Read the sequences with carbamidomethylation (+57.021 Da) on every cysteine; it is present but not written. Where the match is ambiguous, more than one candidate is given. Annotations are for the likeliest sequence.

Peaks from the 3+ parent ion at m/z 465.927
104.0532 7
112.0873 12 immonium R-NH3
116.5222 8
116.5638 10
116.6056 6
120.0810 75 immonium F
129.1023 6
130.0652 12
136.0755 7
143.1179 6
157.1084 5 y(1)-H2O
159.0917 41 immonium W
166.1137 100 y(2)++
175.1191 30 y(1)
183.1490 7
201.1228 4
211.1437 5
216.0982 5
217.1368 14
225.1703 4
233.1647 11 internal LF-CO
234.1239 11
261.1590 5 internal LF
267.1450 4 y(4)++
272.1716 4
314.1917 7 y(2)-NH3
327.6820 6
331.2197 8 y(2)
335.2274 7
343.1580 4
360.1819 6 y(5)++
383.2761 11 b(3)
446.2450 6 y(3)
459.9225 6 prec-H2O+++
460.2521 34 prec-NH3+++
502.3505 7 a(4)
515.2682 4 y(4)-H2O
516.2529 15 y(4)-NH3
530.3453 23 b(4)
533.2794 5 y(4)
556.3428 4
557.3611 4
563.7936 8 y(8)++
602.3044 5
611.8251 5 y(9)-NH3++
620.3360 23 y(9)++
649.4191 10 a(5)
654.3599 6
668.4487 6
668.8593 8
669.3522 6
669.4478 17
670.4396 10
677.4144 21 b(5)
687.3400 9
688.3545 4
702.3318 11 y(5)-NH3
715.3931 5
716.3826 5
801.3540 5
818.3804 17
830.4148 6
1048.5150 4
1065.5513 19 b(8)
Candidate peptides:
#1 RLLFFWSDRR (0.99)
Mods: none; Elemental formula: C66H98N20O14; Intensity explained: 67%; Cleavages seen: 9 of 9; Observed mass: 1394.759 Da

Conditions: The sample was sourced from Homo sapiens. Conditions of this sample: strain: HEK293T; medium: DMEM with 10% fetal calf serum and 2 mM glutamine; method: Q Exactive, HCD, label-free. The fragmentation method was HCD.